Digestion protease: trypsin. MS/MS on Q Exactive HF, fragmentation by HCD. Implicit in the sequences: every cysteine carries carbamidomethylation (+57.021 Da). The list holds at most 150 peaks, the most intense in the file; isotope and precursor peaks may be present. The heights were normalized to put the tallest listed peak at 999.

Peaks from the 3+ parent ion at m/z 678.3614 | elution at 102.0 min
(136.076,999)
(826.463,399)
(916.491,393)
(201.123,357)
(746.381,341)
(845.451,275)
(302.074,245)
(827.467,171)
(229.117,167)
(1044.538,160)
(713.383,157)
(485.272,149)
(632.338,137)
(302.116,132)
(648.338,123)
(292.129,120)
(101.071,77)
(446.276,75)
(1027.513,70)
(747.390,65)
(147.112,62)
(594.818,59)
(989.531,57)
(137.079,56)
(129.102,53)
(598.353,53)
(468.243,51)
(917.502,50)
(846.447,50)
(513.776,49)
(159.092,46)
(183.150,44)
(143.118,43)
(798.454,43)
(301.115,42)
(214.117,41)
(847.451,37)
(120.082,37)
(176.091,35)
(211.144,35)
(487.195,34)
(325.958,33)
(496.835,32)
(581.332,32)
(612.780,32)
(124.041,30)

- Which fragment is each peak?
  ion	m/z
y1 +K	147.112
y3 +WL	446.276
y5 +GE	632.338
y6 +N	746.381
y7 +V	845.451
y8 +A	916.491
y9 +Q	1044.538
b2 +DL	229.117
b6	713.383
b7 +L	826.463
b8 +Y	989.531
b10++ +QA	594.818
y1-H2O	129.102
y9-NH3	1027.513
y9-H2O++	513.776
b5-H2O	581.332
a2	201.123
internal-VN	214.117
internal-YQ	292.129
internal-NGE	301.115
internal-IKEN	485.272
internal-NGEW	487.195
Q immonium	101.071
Y immonium	136.076
W immonium	159.092
Y immonium isotope	137.079
y6 isotope	747.390
b7 isotope	827.467
y7 isotope	846.447
y7 2nd isotope	847.451
y8 isotope	917.502

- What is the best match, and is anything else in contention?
  DLIKENLYQAVNGEWLK - confident